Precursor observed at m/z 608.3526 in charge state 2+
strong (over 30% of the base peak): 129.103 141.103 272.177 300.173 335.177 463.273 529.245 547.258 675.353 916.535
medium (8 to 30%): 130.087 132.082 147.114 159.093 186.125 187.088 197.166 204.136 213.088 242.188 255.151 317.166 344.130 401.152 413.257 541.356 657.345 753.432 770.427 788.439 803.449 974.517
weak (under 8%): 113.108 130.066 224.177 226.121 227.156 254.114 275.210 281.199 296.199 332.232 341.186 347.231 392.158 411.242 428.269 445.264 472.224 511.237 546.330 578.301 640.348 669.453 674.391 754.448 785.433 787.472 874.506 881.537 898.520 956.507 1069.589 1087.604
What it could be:
  KLWLKPDMGK [95%]
Modified residues: none; Formula: C57H94N14O13S; Monoisotopic mass: 1214.6846 Da; Precursor error: +5.0 ppm; Backbone bonds with an ion: 8 of 9; Source protein: Rabphilin-3A (RPH3A, Q9Y2J0); Measured neutral mass: 1214.691 Da; Residues whose order the peaks leave open: P6-D7
Fragment annotation: 147.114 (y1), 204.136 (y2), 335.177 (y3), 547.258 (y5), 675.353 (y6), 788.439 (y7), 974.517 (y8), 1087.604 (y9), 242.188 (b2), 428.269 (b3), 541.356 (b4), 669.453 (b5), 881.537 (b7), 1069.589 (b9), 129.103 (y1-H2O), 130.087 (y1-NH3), 186.125 (y2-H2O), 317.166 (y3-H2O), 529.245 (y5-H2O), 657.345 (y6-H2O), 770.427 (y7-H2O), 956.507 (y8-H2O), 224.177 (b2-H2O), 411.242 (b3-NH3), 341.186 (internal-KPD), 344.130 (internal-PDM), 401.152 (internal-PDMG), 413.257 (internal-LWL), 472.224 (internal-KPDM), 159.093 (immonium W)

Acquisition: The analysed material came from Homo sapiens. Spectra were acquired by HCD fragmentation.